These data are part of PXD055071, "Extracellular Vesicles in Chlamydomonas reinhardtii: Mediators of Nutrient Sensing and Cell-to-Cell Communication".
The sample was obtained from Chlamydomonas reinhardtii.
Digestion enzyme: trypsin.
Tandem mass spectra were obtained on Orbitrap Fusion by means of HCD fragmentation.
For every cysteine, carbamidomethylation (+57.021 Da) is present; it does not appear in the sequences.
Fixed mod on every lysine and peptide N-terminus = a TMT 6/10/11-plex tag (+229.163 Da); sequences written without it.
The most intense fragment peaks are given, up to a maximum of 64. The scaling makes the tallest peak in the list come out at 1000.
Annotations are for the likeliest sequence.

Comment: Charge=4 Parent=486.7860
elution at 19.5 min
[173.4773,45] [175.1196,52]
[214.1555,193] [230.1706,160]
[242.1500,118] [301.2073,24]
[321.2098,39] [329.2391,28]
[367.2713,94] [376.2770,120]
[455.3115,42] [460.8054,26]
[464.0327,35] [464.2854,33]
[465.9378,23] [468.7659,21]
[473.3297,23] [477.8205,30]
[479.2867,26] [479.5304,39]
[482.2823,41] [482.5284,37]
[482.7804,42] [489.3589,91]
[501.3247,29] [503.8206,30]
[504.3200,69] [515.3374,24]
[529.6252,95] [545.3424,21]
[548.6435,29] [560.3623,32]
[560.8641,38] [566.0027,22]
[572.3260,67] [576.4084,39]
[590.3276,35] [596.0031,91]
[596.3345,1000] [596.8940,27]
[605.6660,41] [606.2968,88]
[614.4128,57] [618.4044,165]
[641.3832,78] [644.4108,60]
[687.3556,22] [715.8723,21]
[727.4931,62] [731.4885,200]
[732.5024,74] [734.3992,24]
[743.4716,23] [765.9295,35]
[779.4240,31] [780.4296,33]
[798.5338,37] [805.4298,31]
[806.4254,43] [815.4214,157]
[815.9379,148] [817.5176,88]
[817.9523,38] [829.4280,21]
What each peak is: none made
Ranked matches: unknown
Neutral mass: 1943.115 Da